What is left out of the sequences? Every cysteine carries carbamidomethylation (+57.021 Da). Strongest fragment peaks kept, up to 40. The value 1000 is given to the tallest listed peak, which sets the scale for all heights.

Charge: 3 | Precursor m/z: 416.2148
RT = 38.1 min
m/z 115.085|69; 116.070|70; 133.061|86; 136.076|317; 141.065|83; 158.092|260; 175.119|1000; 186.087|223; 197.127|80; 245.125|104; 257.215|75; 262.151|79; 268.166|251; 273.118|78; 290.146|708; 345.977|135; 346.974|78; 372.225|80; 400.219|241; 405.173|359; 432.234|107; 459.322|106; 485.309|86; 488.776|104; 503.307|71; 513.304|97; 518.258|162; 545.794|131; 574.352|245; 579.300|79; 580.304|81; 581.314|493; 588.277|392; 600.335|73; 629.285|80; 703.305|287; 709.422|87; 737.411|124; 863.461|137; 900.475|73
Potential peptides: unassigned
Neutral mass: 1245.623 Da

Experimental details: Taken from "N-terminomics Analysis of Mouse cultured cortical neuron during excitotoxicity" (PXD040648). The sample was sourced from Mus musculus. Digested with trypsin. MS instrument: LTQ Orbitrap | fragmentation: HCD.